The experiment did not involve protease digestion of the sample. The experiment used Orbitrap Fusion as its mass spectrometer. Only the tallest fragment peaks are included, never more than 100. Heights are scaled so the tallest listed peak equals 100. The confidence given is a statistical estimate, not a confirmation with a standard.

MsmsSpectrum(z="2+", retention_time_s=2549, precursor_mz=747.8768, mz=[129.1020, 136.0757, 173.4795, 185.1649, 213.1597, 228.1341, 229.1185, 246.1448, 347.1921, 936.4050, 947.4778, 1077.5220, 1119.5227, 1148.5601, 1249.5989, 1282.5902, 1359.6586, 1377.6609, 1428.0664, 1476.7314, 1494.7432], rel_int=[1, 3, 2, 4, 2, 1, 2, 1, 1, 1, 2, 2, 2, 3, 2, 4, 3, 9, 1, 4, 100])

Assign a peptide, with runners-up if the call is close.
  VLYGDTGDKQATQV - 99%

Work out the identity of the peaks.
136.0757 → imm. Y
185.1649 → a2
213.1597 → b2
228.1341 → y2-H2O
229.1185 → y2-NH3
246.1448 → y2
347.1921 → y3
947.4778 → y9
1077.5220 → b10
1119.5227 → y11
1148.5601 → b11
1249.5989 → b12
1282.5902 → y12
1359.6586 → b13-H2O
1377.6609 → b13
1494.7432 → precursor

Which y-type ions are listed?
y2, y3, y9, y11 and y12.

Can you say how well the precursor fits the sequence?
Calc. m/z 747.8754, error +1.9 ppm.

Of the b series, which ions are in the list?
b2, b10, b11, b12 and b13.